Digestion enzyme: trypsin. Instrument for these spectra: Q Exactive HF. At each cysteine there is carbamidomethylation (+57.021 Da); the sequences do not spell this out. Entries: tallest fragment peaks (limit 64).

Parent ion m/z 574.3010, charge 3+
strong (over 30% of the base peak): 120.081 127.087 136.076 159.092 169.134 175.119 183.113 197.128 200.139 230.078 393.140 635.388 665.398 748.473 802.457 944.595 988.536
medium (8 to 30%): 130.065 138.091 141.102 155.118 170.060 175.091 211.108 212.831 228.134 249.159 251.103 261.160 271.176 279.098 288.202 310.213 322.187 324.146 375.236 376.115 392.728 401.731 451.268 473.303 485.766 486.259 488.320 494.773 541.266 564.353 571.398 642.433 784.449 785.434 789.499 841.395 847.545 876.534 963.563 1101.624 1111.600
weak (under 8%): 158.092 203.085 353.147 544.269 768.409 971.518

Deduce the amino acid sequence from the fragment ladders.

Converting the precursor at m/z 574.3010 (3+) to neutral mass gives 1719.881 Da.

The y ladder begins at 19.018 (water plus a proton) and is read from the C-terminus:
y1 175.119: +156.101 = R
y2 288.202: +113.083 = L/I
y3 451.268: +163.066 = Y
y4 564.353: +113.085 = L/I
y5 665.398: +101.045 = T
y6 802.457: +137.059 = H
y7 988.536: +186.079 = W
y8 1101.624: +113.088 = L/I
Interval from the last y ion to the full peptide (MH+): 619.26 = unidentified residues

These singly charged ions give only part of the sequence: {619.26}LWHTLYLR. Any L could be I.

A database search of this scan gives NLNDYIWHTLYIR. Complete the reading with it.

- NLNDY: calculated 619.260, observed 619.26
Peptide mass: 1719.873 Da (calculated).

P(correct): 0.99
Fragment assignments: immonium Y at 136.076, y1-NH3 at 158.092, immonium W at 159.092, y1 at 175.119, a2 at 200.139, b2-NH3 at 211.108, b2 at 228.134, internal-ND at 230.078, internal-DY-CO at 251.103, y2-NH3 at 271.176, internal-DY at 279.098, y2 at 288.202, internal-WH at 324.146, y6-H2O++ at 392.728, internal-NDY at 393.140, y6++ at 401.731, y3 at 451.268, y7-H2O++ at 485.766, y7-NH3++ at 486.259, y7++ at 494.773, y4 at 564.353, y5 at 665.398, y6-H2O at 784.449, y6-NH3 at 785.434, y6 at 802.457, y7-NH3 at 971.518, y7 at 988.536, y8 at 1101.624